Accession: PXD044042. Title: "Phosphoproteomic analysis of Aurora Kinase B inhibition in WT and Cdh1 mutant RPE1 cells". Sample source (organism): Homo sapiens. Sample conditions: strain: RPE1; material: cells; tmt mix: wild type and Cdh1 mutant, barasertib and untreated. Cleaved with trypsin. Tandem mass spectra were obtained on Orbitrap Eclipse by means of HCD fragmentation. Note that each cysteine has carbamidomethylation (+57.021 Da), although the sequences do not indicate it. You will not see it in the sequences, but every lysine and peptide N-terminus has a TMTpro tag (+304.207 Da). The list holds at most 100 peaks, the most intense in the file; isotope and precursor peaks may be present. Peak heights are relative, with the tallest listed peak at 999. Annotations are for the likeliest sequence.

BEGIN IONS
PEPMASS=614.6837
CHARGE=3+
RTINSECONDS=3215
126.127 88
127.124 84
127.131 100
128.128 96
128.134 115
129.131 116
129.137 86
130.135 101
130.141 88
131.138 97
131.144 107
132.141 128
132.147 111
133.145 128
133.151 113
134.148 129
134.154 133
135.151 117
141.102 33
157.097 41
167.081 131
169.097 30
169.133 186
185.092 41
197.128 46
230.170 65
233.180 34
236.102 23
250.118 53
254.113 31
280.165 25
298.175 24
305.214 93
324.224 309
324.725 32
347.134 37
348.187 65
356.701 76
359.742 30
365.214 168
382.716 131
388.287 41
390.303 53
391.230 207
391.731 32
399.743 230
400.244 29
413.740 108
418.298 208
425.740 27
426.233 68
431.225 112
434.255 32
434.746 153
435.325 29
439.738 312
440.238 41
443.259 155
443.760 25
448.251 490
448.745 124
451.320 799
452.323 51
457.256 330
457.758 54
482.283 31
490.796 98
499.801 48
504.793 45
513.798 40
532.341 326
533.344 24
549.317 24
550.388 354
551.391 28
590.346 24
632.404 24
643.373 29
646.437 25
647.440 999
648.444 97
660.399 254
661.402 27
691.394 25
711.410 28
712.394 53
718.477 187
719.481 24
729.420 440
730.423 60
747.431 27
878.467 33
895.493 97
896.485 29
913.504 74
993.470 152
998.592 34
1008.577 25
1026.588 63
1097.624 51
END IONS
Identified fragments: y1 at 451.320, y2 at 550.388, y3 at 647.440, y3^2+ at 324.224, y4 at 718.477, y4^2+ at 359.742, b1 at 418.298, b2 at 532.341, b3 at 660.399, b3-NH3 at 643.373, b4-H3PO4 at 729.420, b6-H3PO4 at 913.504, b6-H2O at 993.470, b7-H3PO4 at 1026.588, b8-H3PO4 at 1097.624, a1 at 390.303, a3 at 632.404, int. AP-CO at 141.102, int. PS-CO at 157.097, int. PS-H2O at 167.081, int. AP at 169.097, int. PV-CO at 169.133, int. PS at 185.092, int. PV at 197.128, int. PSL-H2O at 280.165, int. PSL at 298.175, tag ion at 305.214, reporter at 126.127, reporter at 127.124, reporter at 127.131, reporter at 128.128, reporter at 128.134, reporter at 129.131, reporter at 129.137, reporter at 130.135, reporter at 130.141, reporter at 131.138, reporter at 131.144, reporter at 132.141, reporter at 132.147, reporter at 133.145, reporter at 133.151, reporter at 134.148, reporter at 134.154, reporter at 135.151, y3^2+ M+1 at 324.725, y1 M+1 at 452.323, b2 M+1 at 533.344, y2 M+1 at 551.391, y3 M+1 at 648.444, b3 M+1 at 661.402, y4 M+1 at 719.481, b4-H3PO4 M+1 at 730.423
First choice: LNQS(+79.97)PSLAPVK [99%]
Modifications: phosphorylation on S4
Formula: C67[13C]14H139N16[15N]4O25P
Mass error: -0.9 ppm
Bonds covered: 7 of 10
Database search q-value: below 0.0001
Order not fixed by the main ion series: S4-L7